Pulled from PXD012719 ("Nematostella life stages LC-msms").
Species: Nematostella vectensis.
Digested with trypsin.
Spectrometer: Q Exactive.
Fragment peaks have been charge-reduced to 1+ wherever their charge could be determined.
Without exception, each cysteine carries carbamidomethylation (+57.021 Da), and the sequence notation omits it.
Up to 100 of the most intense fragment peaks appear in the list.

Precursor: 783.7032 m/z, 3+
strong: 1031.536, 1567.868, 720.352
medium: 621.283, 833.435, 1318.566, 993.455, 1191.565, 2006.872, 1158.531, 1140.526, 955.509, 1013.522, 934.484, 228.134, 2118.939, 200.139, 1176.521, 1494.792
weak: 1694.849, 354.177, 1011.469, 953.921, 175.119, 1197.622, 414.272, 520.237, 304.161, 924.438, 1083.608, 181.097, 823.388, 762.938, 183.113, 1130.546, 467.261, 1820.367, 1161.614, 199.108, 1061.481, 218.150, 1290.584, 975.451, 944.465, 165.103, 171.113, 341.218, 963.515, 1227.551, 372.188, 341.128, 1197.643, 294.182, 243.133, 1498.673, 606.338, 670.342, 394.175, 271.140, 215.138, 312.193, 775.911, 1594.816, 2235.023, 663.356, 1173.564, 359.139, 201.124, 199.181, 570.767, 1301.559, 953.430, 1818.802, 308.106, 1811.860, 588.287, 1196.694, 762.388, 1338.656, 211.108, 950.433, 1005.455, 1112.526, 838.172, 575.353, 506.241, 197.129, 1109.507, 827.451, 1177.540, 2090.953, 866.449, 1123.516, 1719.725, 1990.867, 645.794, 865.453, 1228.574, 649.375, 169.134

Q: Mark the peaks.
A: y1 +R = 175.12 | y2 +E = 304.16 | y4 +SE = 520.24 | y5 +T = 621.28 | y6 +V = 720.35 | y7 +L = 833.44 | y8 +T = 934.48 | y9 +P = 1031.54 | y10 +C = 1191.57 | y18^2 = 1061.48 | b2 +NL = 228.13 | b3 +L = 341.22 | b5 +QH = 606.34 | b6 +G = 663.36 | b7 +C = 823.39 | b8 +T = 924.44 | b9 +S = 1011.47 | b9^2 = 506.24 | b10 +F = 1158.53 | b11 +C = 1318.57 | y9-H2O = 1013.52 | y10-H2O = 1173.56 | y17-H2O = 1990.87 | y19-NH3^2 = 1109.51 | b2-NH3 = 211.11 | b9-H2O = 993.46 | b10-H2O = 1140.53 | b10-H2O^2 = 570.77 | b16-H2O = 1811.86 | b17-NH3^2 = 950.43 | a2 = 200.14 | a10 = 1130.55 | int PT-CO = 171.11 | int PT-H2O = 181.10 | int VT-H2O = 183.11 | int TL-H2O = 197.13 | int PT = 199.11 | int VT = 201.12 | int TL = 215.14 | int PTL-H2O = 294.18 | int FC = 308.11 | int PTL = 312.19 | int CPT-H2O = 341.13 | int CPT = 359.14

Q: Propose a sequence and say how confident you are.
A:
1) NLLQHGCTSFCPTLVTSEER	confident

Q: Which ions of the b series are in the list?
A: b2, b3, b5, b6, b7, b8, b9, b10 and b11.